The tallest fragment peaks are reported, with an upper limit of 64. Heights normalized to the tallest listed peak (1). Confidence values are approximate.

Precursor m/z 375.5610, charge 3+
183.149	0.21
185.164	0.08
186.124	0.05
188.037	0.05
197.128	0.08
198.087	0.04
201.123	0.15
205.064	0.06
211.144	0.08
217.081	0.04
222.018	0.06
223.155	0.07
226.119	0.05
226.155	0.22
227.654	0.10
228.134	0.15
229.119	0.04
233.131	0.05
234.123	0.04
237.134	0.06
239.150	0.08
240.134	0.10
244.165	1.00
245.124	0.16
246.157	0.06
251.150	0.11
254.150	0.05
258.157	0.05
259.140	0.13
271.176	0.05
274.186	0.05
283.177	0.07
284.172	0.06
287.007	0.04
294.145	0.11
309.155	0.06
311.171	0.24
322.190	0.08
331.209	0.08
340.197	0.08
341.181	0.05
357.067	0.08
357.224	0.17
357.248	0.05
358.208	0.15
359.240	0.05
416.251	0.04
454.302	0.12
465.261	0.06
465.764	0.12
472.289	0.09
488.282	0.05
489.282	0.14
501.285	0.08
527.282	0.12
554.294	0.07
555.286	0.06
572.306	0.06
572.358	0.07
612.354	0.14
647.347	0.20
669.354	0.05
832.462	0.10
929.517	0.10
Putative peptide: VQKSEVPIPK, firm, 99%
Mods: none
Calculated monoisotopic mass: 1123.6601 Da
Error: +0.9 ppm
Matched intensity: 27%
Protein: Heterodisulfide reductase, subunit A/hydrogenase, delta subunit, putative (CT0867, Q8KE25)
Taxon: Chlorobaculum tepidum
Residues the ladder does not order: V1-Q2, K3-E5, P9-K10
Fragment ions:
  226.155 y2-H2O
  227.654 y4(2+)
  228.134 b2
  244.165 y2
  357.248 y3
  454.302 y4
  554.294 b5-H2O
  572.306 b5

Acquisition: The sample was taken from Chlorobaculum tepidum TLS. Recorded for this sample: material: whole cell lysate; time: 40 hours post incubation. Enzyme used for proteolysis: trypsin. Precursors were fragmented using HCD.